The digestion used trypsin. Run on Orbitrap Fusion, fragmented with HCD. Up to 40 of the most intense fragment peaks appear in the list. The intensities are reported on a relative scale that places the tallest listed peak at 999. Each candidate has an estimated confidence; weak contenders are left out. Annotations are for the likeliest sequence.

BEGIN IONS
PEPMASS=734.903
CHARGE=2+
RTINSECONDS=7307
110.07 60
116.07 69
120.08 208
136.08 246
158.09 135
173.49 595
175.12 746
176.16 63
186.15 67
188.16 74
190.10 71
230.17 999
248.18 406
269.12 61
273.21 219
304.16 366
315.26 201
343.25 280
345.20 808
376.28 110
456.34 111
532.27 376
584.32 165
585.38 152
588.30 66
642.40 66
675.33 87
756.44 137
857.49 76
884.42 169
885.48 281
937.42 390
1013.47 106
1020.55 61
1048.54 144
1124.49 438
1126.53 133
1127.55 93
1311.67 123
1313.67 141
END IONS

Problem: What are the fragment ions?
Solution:
  230.17 tag ion
  175.12 y1
  885.48 b6
  343.25 b1
  136.08 Y immonium
  120.08 F immonium
  315.26 a1
  884.42 y7
  584.32 y4
  585.38 b3
  1048.54 b7
  756.44 b5
  158.09 y1-NH3
  456.34 b2
  1013.47 y8
  857.49 a6
  642.40 b4
  1020.55 a7

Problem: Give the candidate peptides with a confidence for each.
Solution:
1. (+229.16)-LIEGNEYVFR - 0.99

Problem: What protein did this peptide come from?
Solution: Titin (A0A480SN35), residues 24671 to 24680 (not unique: other genes encoding it, 18).

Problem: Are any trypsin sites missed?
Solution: None.

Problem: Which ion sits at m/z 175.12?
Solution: m/z 175.12 corresponds to y1, i.e. the last residue (R), charge 1+.